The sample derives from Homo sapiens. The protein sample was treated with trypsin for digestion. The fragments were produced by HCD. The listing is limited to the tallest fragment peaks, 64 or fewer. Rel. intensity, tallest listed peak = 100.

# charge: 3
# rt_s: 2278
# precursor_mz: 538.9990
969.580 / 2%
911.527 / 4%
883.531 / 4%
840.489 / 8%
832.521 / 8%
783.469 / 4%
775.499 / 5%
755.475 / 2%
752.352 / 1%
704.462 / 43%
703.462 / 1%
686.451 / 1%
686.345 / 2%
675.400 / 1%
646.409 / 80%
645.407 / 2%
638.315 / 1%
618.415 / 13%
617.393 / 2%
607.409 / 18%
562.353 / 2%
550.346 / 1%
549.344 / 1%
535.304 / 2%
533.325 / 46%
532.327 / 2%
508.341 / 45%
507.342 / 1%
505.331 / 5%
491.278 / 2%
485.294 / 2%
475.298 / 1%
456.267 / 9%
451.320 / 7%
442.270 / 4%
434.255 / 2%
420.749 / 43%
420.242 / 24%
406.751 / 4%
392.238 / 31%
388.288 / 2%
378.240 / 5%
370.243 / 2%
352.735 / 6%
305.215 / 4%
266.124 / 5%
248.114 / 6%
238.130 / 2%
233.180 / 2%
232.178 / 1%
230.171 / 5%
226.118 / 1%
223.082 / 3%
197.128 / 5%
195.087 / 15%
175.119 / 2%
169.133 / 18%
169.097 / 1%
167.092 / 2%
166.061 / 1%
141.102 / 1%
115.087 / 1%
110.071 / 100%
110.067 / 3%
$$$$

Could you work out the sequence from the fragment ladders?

Precursor m/z = 538.9990, charge = 3+, neutral mass = 1613.975 Da.

With water plus a proton (19.018) as the starting point, the y ladder from the C-terminus reads:
y1 451.320: +432.302 = K(+304.21)
y2 508.341: +57.021 = G
y3 607.409: +99.068 = V
y4 704.462: +97.053 = P
y5 775.499: +71.037 = A
y6 832.521: +57.022 = G
y7 969.580: +137.059 = H
The gap from the last y ion to the whole peptide (MH+) is 645.40, which corresponds to unidentified residues

b series | from N-terminus | start H+ (1.007):
b1 420.242: +419.235 = D with the terminal +304.21
b2 533.325: +113.083 = L/I
b3 646.409: +113.084 = L/I
b4 783.469: +137.060 = H
b5 840.489: +57.020 = G
b6 911.527: +71.038 = A

(+304.21)-DLIHGAPVGK(+304.21), calculated mass 1613.975 Da, is the peptide that was matched. The masses do not tell L from I, so that choice is not read from the ladders.

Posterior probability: 99%
Peak assignments: [(110.071, "imm(H)"), (141.102, "AP-CO internal"), (167.092, "HG-CO internal"), (169.097, "AP internal"), (169.133, "PV-CO internal"), (195.087, "HG internal"), (197.128, "PV internal"), (226.118, "GAP internal"), (266.124, "HGA internal"), (305.215, "cleaved tag"), (352.735, "y4++"), (392.238, "b4++"), (420.242, "b1+"), (420.749, "b5++"), (451.320, "y1+"), (456.267, "b6++"), (485.294, "y7++"), (505.331, "a2+"), (508.341, "y2+"), (533.325, "b2+"), (607.409, "y3+"), (618.415, "a3+"), (646.409, "b3+"), (686.451, "y4-H2O+"), (704.462, "y4+"), (755.475, "a4+"), (775.499, "y5+"), (783.469, "b4+"), (832.521, "y6+"), (840.489, "b5+"), (883.531, "a6+"), (911.527, "b6+"), (969.580, "y7+")]